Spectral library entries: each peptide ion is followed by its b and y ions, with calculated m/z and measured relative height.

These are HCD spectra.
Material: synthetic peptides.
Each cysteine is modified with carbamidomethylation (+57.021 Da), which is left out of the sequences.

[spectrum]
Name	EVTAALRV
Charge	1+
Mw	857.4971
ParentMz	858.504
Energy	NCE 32
# MZ,relative abundance,Annotation
741.425,1000,b7
729.462,810,y7
630.393,220,y6
585.324,210,b6
529.346,100,y5
472.240,760,b5
458.309,100,y4
401.203,370,b4
387.271,110,y3
330.166,220,b3
274.187,190,y2
229.118,150,b2

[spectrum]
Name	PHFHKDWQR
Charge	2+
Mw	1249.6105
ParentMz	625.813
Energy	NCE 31
# MZ,relative abundance,Annotation
1016.506,780,y7
869.438,570,y6
762.368,70,b6
732.379,260,y5
647.341,70,b5
604.284,160,y4
577.286,720,y8^2
508.757,220,y7^2
489.257,360,y3
435.222,40,y6^2
382.187,150,b3
235.119,1000,b2
175.119,160,y1

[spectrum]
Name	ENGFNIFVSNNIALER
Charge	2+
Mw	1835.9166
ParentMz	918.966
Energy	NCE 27
# MZ,relative abundance,Annotation
1593.838,20,y14
1536.817,20,y13
1389.749,210,y12
1275.706,190,y11
1162.621,1000,y10
1015.553,440,y9
921.446,40,b8
916.485,620,y8
829.453,100,y7
822.378,50,b7
715.410,40,y6
675.310,70,b6
601.367,30,y5
562.226,60,b5
488.283,120,y4
448.183,20,b4
417.246,60,y3
304.162,60,y2
301.114,50,b3
175.119,50,y1

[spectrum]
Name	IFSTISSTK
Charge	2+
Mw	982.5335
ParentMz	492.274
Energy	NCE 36
# MZ,relative abundance,Annotation
870.457,440,y8
723.388,1000,y7
636.356,180,y6
535.309,240,y5
422.225,640,y4
348.192,20,b3
335.193,300,y3
261.160,210,b2
248.160,190,y2
147.113,240,y1

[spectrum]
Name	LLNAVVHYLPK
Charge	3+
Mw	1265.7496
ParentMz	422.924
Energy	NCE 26
# MZ,relative abundance,Annotation
1040.589,50,y9
1023.599,20,b9
926.546,210,y8
910.515,150,b8
855.509,470,y7
756.440,900,y6
657.372,550,y5
577.340,470,y10^2
520.798,1000,y9^2
520.313,250,y4
463.777,440,y8^2
455.761,20,b8^2
428.258,320,y7^2
412.255,20,b4
378.724,230,y6^2
357.250,170,y3
341.218,50,b3
329.190,170,y5^2
244.166,1000,y2
227.175,430,b2
147.113,130,y1

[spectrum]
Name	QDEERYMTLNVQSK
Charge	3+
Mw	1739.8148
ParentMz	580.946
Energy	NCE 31
# MZ,relative abundance,Annotation
920.487,619,y8
806.885,667,y13^2
789.446,1000,y7
749.372,857,y12^2
688.399,952,y6
684.851,524,y11^2
620.329,238,y10^2
461.272,524,y4
395.227,95,y7^2
362.203,524,y3
244.093,190,b2
234.145,857,y2
147.113,762,y1

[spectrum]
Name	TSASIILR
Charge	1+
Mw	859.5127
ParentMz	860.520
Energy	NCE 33
# MZ,relative abundance,Annotation
759.472,70,y7
672.440,60,y6
573.324,250,b6
514.371,70,y4
460.240,450,b5
401.287,110,y3
347.156,400,b4
288.203,130,y2
260.124,100,b3
189.087,50,b2
175.119,1000,y1

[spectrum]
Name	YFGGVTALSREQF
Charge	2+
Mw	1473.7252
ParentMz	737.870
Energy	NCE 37
# MZ,relative abundance,Annotation
1311.669,130,y12
1164.601,920,y11
1107.579,180,y10
1050.558,190,y9
951.489,1000,y8
850.442,450,y7
779.405,390,y6
666.321,300,y5
579.289,80,y4
425.182,90,b4
368.160,80,b3
311.139,300,b2
294.145,40,y2
166.086,190,y1

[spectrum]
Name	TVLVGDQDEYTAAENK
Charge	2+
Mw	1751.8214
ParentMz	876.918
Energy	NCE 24
# MZ,relative abundance,Annotation
1552.713,110,y14
1439.629,290,y13
1363.638,10,b13
1340.560,930,y12
1292.600,20,b12
1283.539,140,y11
1168.512,100,y10
1120.516,20,b10
1040.453,140,y9
957.452,20,b9
925.426,90,y8
828.410,20,b8
826.394,20,y15^2
796.384,110,y7
776.860,700,y14^2
720.318,340,y13^2
713.383,20,b7
670.784,40,y12^2
633.320,170,y6
585.324,40,b6
584.759,10,y10^2
532.273,140,y5
470.297,40,b5
461.235,210,y4
413.276,240,b4
390.198,140,y3
314.207,1000,b3
261.156,150,y2
201.123,640,b2
147.113,20,y1

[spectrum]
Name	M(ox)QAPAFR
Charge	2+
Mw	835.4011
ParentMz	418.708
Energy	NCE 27
# MZ,relative abundance,Annotation
689.373,100,y6
561.314,590,y5
490.277,1000,y4
393.224,40,y3
347.138,200,b3
322.187,20,y2
276.101,230,b2
245.642,120,y4^2
175.119,60,y1

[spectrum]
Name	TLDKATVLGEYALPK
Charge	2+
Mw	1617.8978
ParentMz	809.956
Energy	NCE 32
# MZ,relative abundance,Annotation
1404.773,40,y13
1375.747,70,b13
1289.746,20,y12
1262.663,60,b12
1191.626,20,b11
1161.651,200,y11
1090.614,200,y10
1028.562,90,b10
989.567,90,y9
899.520,20,b9
890.498,190,y8
842.498,70,b8
777.414,190,y7
759.432,10,y14^2
729.414,80,b7
720.393,20,y6
702.890,60,y13^2
645.377,70,y12^2
630.346,80,b6
596.316,20,b11^2
591.350,60,y5
529.298,220,b5
514.785,40,b10^2
458.261,70,b4
428.287,40,y4
357.250,110,y3
330.166,100,b3
244.166,1000,y2
215.139,120,b2
147.113,100,y1

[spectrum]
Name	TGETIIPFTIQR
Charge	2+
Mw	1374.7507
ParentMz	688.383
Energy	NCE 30
# MZ,relative abundance,Annotation
1088.646,70,y9
987.599,90,y8
874.515,340,y7
761.430,1000,y6
664.378,20,y5
615.335,30,b6
517.309,10,y4
502.251,120,b5
389.167,90,b4
381.219,20,y6^2
288.119,100,b3
175.119,20,y1
159.076,50,b2

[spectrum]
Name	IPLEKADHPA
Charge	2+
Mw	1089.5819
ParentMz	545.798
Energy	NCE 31
# MZ,relative abundance,Annotation
977.505,120,y9
904.489,150,b8
880.452,170,y8
767.368,160,y7
638.326,90,y6
581.366,10,b5
501.274,20,b9^2
489.256,1000,y9^2
453.271,20,b4
452.748,20,b8^2
440.730,50,y8^2
439.194,20,y4
324.228,20,b3
324.167,50,y3
211.144,140,b2
187.108,470,y2

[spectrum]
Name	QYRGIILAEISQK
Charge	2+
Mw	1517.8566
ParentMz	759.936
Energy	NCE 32
# MZ,relative abundance,Annotation
1372.758,114,b12
1244.700,314,b11
1157.668,286,b10
1044.584,1000,b9
915.541,171,b8
844.504,171,b7
788.451,114,y7
731.420,171,b6
675.367,143,y6
618.336,86,b5
604.330,86,y5
522.795,143,b9^2
475.287,200,y4
458.274,171,b8^2
362.203,457,y3
275.171,171,y2
147.113,314,y1